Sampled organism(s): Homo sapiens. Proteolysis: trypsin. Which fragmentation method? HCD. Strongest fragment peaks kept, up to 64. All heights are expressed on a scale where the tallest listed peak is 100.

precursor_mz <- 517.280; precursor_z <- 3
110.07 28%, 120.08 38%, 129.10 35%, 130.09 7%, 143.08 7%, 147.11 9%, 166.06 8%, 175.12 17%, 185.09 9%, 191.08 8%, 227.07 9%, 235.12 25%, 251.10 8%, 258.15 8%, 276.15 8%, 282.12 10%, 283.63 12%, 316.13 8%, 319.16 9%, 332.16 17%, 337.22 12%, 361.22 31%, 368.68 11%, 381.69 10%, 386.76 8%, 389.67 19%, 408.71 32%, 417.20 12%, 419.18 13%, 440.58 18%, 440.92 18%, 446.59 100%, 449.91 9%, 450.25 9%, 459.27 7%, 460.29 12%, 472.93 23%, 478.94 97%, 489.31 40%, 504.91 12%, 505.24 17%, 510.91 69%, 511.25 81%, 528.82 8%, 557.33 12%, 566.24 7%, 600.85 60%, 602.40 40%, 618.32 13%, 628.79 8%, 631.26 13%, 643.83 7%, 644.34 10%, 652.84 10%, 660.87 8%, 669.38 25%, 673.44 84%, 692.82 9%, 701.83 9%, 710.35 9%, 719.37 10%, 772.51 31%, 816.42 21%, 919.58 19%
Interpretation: DPHSGHFVALKSVR
How sure: firm, 99%
Modified residues: none | Formula: C69H108N22O19 | Share of listed intensity explained: 55% | Cleavages seen: 12 of 13 | Taxon: Homo sapiens | Order taken from the database: S12-V13
Interpreted peaks: y1 175.12 | y3 361.22 | y4 489.31 | y5 602.40 | y6 673.44 | y6++ 337.22 | y7 772.51 | y7++ 386.76 | y8 919.58 | y8++ 460.29 | y9++ 528.82 | y10++ 557.33 | y11++ 600.85 | y12++ 669.38 | y12+++ 446.59 | y13+++ 478.94 | b6 631.26 | b6++ 316.13 | b7++ 389.67 | y12-NH3++ 660.87 | a2 185.09 | int. HSG 282.12 | int. HSGH 419.18 | immonium H 110.07 | immonium F 120.08